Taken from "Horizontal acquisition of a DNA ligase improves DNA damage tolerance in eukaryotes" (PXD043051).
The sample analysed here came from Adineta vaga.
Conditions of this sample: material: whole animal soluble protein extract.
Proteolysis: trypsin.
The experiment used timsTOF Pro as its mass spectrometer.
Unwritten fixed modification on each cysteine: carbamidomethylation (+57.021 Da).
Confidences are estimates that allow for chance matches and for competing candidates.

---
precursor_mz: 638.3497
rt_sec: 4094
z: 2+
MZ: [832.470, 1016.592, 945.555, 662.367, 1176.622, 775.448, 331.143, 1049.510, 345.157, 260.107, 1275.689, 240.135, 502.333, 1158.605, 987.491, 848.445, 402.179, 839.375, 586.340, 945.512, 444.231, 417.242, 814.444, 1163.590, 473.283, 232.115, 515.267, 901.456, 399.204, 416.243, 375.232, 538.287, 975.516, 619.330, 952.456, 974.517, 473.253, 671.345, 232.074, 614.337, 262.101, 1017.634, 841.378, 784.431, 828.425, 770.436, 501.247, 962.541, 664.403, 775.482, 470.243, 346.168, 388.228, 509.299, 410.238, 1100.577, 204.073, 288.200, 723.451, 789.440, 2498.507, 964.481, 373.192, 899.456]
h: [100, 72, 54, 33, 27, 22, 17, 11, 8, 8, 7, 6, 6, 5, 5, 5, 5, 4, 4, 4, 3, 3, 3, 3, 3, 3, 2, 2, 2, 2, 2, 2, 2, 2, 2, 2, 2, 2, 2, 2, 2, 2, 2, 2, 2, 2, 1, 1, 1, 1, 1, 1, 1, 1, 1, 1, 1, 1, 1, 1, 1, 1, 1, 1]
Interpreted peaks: y(2) = 288.200; y(4) = 502.333; y(5) = 662.367; y(6) = 775.448; y(6)²⁺ = 388.228; y(7) = 832.470; y(8) = 945.555; y(8)²⁺ = 473.283; y(9) = 1016.592; y(10) = 1176.622; b(2) = 260.107; b(3) = 331.143; b(4) = 444.231; b(5) = 501.247; b(6) = 614.337; y(10)-H2O = 1158.605; a(2) = 232.115; a(5) = 473.253; a(6) = 586.340; prec = 1275.689; internal-CA = 232.074; internal-CAL = 345.157; internal-CALG = 402.179
Candidate: VCALGLCTLLR - 0.99
PTMs: only the fixed ones | Monoisotopic mass: 1274.6839 Da | Intensity explained: 80% | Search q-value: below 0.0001 | Residues whose order the peaks leave open: T8-L9, L10-R11